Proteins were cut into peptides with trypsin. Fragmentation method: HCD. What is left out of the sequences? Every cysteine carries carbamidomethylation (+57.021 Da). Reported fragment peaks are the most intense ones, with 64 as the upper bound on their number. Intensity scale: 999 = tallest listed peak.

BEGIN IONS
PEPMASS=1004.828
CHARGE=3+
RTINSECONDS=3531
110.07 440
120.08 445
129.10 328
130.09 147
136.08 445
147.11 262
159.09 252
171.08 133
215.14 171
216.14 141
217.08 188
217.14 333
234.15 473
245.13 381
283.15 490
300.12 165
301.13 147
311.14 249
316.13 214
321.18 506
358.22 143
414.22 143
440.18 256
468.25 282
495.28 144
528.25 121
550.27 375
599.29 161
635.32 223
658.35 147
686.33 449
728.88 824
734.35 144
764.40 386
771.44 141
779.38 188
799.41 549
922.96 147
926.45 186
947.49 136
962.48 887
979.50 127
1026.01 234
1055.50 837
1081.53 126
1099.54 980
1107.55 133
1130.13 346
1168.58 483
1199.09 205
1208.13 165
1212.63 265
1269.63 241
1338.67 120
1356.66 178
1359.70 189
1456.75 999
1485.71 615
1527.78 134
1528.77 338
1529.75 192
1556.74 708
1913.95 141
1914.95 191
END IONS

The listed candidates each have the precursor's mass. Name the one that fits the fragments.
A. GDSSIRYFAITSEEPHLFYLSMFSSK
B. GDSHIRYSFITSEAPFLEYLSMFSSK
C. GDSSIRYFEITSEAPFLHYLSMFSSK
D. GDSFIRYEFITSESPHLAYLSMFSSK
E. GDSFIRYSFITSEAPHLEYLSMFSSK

(C)

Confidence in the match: high
Peak annotations: 110.07 Imm-H, 120.08 Imm-F, 129.10 y1-H2O, 130.09 y1-NH3, 136.08 Imm-Y, 147.11 y1, 215.14 int. IT, 216.14 y2-H2O, 217.08 int. SE, 217.14 int. PF-CO, 234.15 y2, 245.13 int. PF, 283.15 int. YF-CO, 301.13 int. HY, 311.14 int. YF, 321.18 y3, 358.22 int. PFL, 414.22 int. LHY, 440.18 int. YFE, 468.25 y4, 495.28 int. PFLH, 528.25 b9++, 550.27 y9++, 599.29 y5, 635.32 b11++, 658.35 int. PFLHY, 686.33 y6, 728.88 y12++, 734.35 b13-H2O++, 764.40 y13++, 779.38 b7, 799.41 y7, 922.96 y16++, 926.45 b8, 962.48 y8, 979.50 y17++, 1026.01 b18++, 1055.50 b9, 1081.53 y9-H2O, 1099.54 y9, 1107.55 b19++, 1168.58 b10, 1199.09 y20++, 1212.63 y10, 1269.63 b11, 1356.66 b12, 1359.70 y11, 1456.75 y12, 1485.71 b13, 1527.78 y13, 1556.74 b14, 1913.95 b17, 1914.95 b17 iso1